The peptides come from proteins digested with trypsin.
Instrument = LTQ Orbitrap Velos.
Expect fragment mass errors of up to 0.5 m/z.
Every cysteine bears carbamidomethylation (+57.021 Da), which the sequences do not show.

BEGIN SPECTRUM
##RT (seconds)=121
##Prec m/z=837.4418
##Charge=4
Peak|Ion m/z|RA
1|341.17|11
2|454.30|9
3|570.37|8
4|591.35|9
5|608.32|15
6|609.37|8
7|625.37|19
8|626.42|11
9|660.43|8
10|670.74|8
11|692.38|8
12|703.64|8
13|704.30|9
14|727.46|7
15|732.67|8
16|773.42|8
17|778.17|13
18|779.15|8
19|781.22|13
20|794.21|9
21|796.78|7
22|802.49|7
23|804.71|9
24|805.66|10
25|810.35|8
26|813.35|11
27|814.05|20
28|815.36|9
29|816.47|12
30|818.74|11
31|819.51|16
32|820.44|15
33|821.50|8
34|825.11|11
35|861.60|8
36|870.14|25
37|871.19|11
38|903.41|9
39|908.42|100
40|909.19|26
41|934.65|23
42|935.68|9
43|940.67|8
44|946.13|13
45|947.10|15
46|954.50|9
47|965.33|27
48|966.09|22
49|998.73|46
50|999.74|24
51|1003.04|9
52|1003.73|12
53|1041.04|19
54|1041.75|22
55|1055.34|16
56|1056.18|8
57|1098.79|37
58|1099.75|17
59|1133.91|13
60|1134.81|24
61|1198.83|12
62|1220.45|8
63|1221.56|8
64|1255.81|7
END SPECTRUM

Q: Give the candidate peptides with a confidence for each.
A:
- IINIGNPDNEASIQELATLLLDSFDKHPLR (99%)

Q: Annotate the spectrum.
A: 908.42: y24^3+ | 998.73: y17^2+ | 1098.79: y19^2+ | 965.33: y26^3+ | 870.14: y15^2+ | 934.65: y16^2+ | 1041.04: y28^3+ | 625.37: b6 | 1055.34: y18^2+ | 819.51: b8-H2O | 608.32: b6-NH3 | 778.17: y13^2+ | 1198.83: y21^2+ | 341.17: b3 | 1003.04: y27^3+ | 454.30: b4 | 1221.56: b12-NH3 | 1220.45: b12-H2O | 670.74: y11^2+ | 727.46: y12^2+ | 1255.81: y22^2+